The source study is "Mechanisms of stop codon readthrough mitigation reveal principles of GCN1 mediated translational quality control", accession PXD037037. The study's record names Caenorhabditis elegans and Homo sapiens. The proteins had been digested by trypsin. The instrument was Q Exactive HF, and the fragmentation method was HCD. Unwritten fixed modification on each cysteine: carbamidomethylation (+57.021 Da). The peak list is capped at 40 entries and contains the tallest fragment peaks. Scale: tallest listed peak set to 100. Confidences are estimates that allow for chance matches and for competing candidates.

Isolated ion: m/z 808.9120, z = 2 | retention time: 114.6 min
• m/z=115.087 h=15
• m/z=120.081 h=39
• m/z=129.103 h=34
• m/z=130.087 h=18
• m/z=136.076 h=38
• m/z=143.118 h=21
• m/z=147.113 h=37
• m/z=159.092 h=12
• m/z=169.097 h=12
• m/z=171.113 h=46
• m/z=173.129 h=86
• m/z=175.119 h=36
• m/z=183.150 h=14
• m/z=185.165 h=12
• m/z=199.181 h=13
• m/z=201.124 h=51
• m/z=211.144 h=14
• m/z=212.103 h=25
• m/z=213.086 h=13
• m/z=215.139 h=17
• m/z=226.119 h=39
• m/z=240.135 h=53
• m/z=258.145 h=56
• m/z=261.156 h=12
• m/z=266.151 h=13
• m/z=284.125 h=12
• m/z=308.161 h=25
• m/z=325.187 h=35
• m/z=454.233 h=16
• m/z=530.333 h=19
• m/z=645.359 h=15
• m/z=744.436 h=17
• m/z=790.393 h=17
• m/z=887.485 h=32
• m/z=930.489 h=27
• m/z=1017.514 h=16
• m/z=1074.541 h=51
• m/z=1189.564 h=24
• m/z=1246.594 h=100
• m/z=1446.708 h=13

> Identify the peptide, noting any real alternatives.
VASIGDGSGEVDEILR
Probability correct: 99%
Runners-up: none close

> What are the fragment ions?
143.118 a2
171.113 b2
173.129 SI-CO internal
175.119 y1
201.124 SI internal
240.135 b3-H2O
258.145 b3
530.333 y4
645.359 y5
744.436 y6
930.489 y8
1017.514 y9
1074.541 y10
1189.564 y11
1246.594 y12
1446.708 y14

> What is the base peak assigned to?
That peak, m/z 1246.594, is y12: the last 12 residues (GDGSGEVDEILR), charge 1+.

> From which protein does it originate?
ABC-type glutathione-S-conjugate transporter (mrp-2, Q94137, Caenorhabditis elegans), residues 851 to 866.

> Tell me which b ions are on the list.
b2 and b3.

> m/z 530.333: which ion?
The m/z 530.333 peak is y4, meaning the last 4 residues (EILR), charge 1+.